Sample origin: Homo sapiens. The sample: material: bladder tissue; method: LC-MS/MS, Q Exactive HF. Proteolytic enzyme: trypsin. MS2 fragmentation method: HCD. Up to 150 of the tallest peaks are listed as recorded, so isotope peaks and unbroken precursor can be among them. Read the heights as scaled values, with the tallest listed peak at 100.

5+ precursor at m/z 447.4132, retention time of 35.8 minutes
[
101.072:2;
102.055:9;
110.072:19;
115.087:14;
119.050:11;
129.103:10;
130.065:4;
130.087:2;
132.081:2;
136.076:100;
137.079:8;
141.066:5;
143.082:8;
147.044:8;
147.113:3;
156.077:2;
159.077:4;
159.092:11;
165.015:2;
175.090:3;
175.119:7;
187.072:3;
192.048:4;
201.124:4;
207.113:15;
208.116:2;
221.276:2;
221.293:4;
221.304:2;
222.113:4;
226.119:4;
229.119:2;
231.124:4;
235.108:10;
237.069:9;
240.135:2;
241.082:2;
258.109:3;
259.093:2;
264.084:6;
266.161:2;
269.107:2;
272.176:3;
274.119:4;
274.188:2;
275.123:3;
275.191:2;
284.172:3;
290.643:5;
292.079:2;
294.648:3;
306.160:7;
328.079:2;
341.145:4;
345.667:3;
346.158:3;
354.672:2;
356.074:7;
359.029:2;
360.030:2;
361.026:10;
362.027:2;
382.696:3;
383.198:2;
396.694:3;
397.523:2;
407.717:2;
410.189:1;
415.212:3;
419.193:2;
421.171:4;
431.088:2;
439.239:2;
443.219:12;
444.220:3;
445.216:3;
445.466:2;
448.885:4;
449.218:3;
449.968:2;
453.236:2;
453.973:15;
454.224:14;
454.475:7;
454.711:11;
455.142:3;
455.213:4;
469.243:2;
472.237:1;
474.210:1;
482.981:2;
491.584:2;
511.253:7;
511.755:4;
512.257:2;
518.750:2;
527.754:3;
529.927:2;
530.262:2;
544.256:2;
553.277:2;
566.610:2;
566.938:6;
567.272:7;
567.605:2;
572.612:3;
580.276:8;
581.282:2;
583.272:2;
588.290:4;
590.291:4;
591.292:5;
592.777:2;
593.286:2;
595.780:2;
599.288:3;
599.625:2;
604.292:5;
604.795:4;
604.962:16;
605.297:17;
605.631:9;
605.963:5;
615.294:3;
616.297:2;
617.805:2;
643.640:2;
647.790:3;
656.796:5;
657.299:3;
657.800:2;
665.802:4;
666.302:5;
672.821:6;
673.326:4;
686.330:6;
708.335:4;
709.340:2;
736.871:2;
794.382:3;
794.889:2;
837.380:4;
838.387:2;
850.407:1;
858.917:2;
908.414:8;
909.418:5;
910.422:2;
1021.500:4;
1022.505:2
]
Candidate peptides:
#1 YAADPQDKHWLAEQHHMR (99%)
Modifications: none
Formula: C98H141N31O28S
Mass error: +0.6 ppm
Matched intensity: 59%
Protein's organism: Homo sapiens
Observed mass: 2232.030 Da
Residues whose order the peaks leave open: Y1-A2, A3-D4
Interpreted peaks:
101.07,imm. Q
102.06,imm. E
110.07,imm. H
115.09,internal-AA-CO
136.08,imm. Y
137.08,imm. Y isotope
143.08,internal-AA
159.08,internal-AD-CO
159.09,imm. W
175.12,y1+
187.07,internal-AD
207.11,a2+
208.12,a2+ isotope
222.11,y3++
226.12,internal-PQ
235.11,b2+
258.11,internal-EQ
266.16,internal-KH
269.11,internal-HM
275.12,internal-HH
290.64,y4++
306.16,y2+
341.15,internal-DPQ
346.16,y5-NH3++
354.67,y5++
410.19,y6-H2O++
419.19,y6++
421.17,b4+
443.22,y3+
444.22,y3+ isotope
454.71,y7++
455.21,y7++ isotope
469.24,internal-PQDK
491.58,y11+++
511.25,y8++
511.76,y8++ isotope
512.26,y8++ 2nd isotope
529.93,y12+++
530.26,y12+++ isotope
567.27,internal-DKHW
572.61,y13+++
580.28,y4+
581.28,y4+ isotope
595.78,y9-NH3++
604.29,y9++
604.80,y9++ isotope
604.96,y14+++
605.30,y14+++ isotope
605.63,y14+++ 2nd isotope
605.96,y14+++ 3rd isotope
672.82,y10++
673.33,y10++ isotope
708.34,y5+
709.34,y5+ isotope
736.87,y11++
794.38,y12++
794.89,y12++ isotope
837.38,y6+
838.39,y6+ isotope
908.41,y7+
909.42,y7+ isotope
910.42,y7+ 2nd isotope
1021.50,y8+
1022.51,y8+ isotope